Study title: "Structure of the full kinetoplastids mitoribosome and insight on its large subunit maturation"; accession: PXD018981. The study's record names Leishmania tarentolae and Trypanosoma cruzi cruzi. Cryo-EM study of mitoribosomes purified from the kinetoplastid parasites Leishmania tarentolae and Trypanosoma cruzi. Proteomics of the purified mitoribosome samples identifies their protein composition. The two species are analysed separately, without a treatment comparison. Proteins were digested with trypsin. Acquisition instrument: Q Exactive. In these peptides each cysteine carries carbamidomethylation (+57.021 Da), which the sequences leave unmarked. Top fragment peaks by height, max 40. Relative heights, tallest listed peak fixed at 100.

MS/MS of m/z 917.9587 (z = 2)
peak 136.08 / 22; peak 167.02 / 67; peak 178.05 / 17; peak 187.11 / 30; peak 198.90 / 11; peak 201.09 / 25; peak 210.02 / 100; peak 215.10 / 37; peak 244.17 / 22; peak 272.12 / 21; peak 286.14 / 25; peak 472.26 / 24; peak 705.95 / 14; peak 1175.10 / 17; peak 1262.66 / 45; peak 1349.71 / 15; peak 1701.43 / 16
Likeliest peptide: DVAEASPVYGLNFPMPK
Assignment confidence: good
Mods: none
Chemical formula: C84H127N19O25S
Monoisotopic mass: 1833.8971 Da
Error: +3.1 ppm
Intensity explained: 49%
Bonds covered: 5 of 16
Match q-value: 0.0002
From protein: 40S ribosomal protein S26 (LtaPh_3032300, A0A640KN78)
Residues the ladder does not order: D1-V2, E4-S6, P7-F13, P14-M15, P16-K17
Identified fragments: 1262.66 [y11], 215.10 [b2], 187.11 [a2], 286.14 [b3], 201.09 [AE internal], 472.26 [y4], 244.17 [y2], 136.08 [imm(Y)], 272.12 [AEA internal]